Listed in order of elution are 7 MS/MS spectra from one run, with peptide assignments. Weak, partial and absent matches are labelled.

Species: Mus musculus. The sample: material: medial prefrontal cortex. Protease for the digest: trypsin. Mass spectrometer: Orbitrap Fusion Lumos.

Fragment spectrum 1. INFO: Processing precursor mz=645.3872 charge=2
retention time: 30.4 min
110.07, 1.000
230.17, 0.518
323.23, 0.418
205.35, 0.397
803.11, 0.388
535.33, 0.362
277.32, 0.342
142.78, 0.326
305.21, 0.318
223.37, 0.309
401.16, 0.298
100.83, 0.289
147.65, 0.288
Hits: unassigned

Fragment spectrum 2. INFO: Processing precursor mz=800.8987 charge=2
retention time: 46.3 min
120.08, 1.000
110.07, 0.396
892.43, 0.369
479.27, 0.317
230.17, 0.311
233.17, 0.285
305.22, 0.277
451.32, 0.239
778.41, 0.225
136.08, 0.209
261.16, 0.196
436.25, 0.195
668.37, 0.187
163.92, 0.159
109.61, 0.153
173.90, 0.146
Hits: no confident match

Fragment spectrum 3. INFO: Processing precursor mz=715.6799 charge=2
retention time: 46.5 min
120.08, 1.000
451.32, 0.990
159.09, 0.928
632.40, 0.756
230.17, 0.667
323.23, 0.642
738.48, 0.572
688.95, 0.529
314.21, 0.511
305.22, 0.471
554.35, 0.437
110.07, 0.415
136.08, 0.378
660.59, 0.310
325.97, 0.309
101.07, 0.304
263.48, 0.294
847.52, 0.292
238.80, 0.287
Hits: unidentified

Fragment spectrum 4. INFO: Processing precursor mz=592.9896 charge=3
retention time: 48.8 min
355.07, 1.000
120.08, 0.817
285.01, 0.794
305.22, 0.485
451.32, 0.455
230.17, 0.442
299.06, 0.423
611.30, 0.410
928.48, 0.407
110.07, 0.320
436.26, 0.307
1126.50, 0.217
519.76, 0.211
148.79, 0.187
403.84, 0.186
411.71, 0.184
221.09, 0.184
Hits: no peptide assigned

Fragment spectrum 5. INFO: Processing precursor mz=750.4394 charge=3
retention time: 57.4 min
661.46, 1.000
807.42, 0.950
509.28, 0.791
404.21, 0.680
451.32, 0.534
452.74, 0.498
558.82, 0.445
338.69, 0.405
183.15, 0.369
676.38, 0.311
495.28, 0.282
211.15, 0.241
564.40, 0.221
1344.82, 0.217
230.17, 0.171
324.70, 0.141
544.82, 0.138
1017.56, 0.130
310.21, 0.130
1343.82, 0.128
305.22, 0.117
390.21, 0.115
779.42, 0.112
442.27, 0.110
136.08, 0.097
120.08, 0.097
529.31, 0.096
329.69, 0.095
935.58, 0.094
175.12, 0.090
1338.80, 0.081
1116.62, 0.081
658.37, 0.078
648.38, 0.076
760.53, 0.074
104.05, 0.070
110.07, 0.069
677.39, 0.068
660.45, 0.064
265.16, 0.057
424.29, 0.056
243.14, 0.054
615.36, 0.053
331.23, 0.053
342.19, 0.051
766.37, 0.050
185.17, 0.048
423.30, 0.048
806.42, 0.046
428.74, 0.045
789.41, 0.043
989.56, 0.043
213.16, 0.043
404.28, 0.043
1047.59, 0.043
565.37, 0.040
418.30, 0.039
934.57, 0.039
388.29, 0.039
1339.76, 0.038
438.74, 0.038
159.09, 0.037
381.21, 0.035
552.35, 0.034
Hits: none found

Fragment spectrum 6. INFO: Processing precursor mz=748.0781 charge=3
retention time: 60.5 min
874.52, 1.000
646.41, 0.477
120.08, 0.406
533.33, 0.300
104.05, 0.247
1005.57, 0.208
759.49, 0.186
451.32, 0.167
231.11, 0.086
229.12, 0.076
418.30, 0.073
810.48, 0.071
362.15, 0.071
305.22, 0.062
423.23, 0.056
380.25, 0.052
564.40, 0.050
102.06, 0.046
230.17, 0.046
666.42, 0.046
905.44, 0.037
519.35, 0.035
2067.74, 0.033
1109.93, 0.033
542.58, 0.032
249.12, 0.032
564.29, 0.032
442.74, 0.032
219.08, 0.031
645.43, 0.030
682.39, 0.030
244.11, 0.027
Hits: unassigned

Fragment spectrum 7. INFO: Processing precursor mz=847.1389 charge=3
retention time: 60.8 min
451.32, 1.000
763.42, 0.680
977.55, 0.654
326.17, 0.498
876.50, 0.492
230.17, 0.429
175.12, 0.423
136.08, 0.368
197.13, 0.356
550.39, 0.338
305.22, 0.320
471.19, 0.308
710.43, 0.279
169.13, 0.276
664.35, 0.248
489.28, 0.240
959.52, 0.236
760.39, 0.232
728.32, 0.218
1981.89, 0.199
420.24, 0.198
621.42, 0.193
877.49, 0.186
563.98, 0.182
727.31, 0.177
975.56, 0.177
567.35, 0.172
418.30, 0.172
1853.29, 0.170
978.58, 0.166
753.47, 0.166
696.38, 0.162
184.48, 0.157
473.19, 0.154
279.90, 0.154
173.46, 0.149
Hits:
1) (+304.21)-EETVLTPVEVAIEDMQK(+304.21) - 0.85
2) anything else - 0.15
Formula: C99[13C]14H189N21[15N]4O37S
Precursor error: +7.9 ppm
Fragment assignments: 451.32 y(1) +K(+304.21), 710.43 y(3) +MQ, 664.35 b(3) +(+304.21)-EET, 763.42 b(4) +V, 876.50 b(5) +L, 977.55 b(6) +T, 959.52 b(6)-H2O, 326.17 int(PVE), 305.22 whole tag